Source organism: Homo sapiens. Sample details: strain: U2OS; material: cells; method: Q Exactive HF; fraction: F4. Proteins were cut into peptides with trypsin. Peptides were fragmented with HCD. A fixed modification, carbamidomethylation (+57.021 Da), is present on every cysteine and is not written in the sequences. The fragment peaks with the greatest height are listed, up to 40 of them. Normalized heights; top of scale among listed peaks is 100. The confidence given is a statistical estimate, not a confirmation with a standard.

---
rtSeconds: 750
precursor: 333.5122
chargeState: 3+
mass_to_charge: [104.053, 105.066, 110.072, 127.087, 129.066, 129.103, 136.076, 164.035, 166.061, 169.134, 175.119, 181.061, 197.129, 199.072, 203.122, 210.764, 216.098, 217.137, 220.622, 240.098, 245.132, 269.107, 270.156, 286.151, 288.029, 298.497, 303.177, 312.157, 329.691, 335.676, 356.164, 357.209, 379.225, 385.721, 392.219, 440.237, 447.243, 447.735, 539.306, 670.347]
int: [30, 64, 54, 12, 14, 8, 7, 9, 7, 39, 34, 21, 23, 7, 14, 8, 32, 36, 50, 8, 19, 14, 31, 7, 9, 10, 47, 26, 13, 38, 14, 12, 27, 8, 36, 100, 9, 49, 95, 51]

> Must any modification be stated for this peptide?
No modification to report.

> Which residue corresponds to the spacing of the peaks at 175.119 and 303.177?
The gap is 128.058, which matches glutamine (Q), residue mass 128.059.

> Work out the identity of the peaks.
104.053 is imm(M); 110.072 is imm(H); 175.119 is y1; 199.072 is b2-NH3; 216.098 is b2; 217.137 is internal LM-CO; 220.622 is y3++; 245.132 is internal LM; 270.156 is y4++; 286.151 is y2-NH3; 303.177 is y2; 312.157 is b3-NH3; 335.676 is y5++; 392.219 is y6++; 440.237 is y3; 447.735 is y7-NH3++; 539.306 is y4; 670.347 is y5

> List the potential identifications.
SQLMVHQR
Confidence: 99%

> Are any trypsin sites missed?
The peptide contains none.

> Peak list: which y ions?
y1, y2, y3, y4, y5 and y6.